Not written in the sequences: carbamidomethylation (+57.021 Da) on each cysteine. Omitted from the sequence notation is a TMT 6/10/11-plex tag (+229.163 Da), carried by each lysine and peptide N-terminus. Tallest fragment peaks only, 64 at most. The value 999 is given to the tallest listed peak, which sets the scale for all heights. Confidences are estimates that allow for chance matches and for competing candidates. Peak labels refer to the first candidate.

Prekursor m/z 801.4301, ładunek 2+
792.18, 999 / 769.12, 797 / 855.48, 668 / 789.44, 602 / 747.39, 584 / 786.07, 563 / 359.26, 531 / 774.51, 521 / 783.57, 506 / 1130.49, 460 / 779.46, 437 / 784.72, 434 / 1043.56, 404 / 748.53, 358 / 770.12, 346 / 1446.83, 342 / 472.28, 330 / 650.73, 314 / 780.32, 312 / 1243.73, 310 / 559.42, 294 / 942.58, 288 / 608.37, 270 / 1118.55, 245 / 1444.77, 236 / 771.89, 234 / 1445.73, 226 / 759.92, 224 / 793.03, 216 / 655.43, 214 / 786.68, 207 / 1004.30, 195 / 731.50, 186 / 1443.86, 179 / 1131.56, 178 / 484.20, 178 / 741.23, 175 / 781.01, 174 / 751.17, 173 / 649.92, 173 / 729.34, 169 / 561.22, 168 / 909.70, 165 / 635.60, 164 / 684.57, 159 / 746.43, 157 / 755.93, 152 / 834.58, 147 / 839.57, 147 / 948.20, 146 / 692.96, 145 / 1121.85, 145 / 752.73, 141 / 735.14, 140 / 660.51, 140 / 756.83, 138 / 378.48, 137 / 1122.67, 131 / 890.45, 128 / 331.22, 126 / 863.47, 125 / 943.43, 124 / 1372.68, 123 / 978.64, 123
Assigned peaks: 855.48 y7; 942.58 y8; 1043.56 y9; 1130.49 y10; 1243.73 y11; 359.26 b1; 472.28 b2; 559.42 b3; 660.51 b4; 747.39 b5; 1118.55 b8; 729.34 b5-H2O; 331.22 a1; 792.18 prec-H2O^2+; 748.53 b5 M+1; 943.43 y8 M+1; 1131.56 y10 M+1
ID: ELSTSPCNPIVR (99%)
Modifications: only the fixed ones; Molecular formula: C65[13C]4H117N18[15N]O22S; Error: +0.7 ppm; Share of listed intensity explained: 35%; Bond coverage: 6 of 11; Protein match: Zinc finger protein 106 (ZNF106, Q9H2Y7); Residues: 637-648; Observed mass: 1600.846 Da; Stretches of unproven order: P6-N8, P9-R12

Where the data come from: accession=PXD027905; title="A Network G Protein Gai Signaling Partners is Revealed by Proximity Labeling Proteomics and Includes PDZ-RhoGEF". The sample originates from Homo sapiens. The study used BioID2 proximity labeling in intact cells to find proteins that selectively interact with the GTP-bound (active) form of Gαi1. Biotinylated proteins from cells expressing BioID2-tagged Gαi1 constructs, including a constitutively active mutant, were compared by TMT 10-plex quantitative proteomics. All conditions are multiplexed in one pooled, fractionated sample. For digestion, trypsin was used. Instrument: Orbitrap Fusion; fragmentation: CID. MS2 resolution: low (0.5 m/z tolerance).